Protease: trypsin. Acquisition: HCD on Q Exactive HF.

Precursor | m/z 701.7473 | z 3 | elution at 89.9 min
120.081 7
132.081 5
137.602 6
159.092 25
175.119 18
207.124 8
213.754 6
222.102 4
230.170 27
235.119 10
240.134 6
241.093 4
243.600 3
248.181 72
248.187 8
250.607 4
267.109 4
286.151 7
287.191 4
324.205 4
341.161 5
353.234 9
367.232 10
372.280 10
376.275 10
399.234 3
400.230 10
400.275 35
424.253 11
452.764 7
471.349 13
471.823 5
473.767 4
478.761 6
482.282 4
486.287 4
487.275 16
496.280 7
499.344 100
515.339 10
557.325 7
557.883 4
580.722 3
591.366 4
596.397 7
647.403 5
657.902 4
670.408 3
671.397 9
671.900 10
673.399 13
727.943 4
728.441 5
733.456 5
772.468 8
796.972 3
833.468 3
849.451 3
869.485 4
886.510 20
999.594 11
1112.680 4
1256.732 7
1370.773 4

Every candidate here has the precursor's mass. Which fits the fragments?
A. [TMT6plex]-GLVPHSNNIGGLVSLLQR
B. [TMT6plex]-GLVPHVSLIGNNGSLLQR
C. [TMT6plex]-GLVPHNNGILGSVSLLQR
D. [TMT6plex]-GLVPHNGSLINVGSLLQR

It is D, [TMT6plex]-GLVPHNGSLINVGSLLQR.

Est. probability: 99%
Matched peaks: y1 = 175.119; internal PH-CO = 207.124; tag ion = 230.170; internal PH = 235.119; y2-NH3 = 286.151; b1 = 287.191; b5++ = 367.232; a2 = 372.280; y3-NH3 = 399.234; b2 = 400.275; b6++ = 424.253; b7++ = 452.764; a3 = 471.349; b8-H2O++ = 487.275; b8++ = 496.280; b3 = 499.344; b4 = 596.397; y6 = 673.399; b5 = 733.456; y7 = 772.468; y8-NH3 = 869.485; y8 = 886.510; y9 = 999.594; y10 = 1112.680; y12 = 1256.732; y13 = 1370.773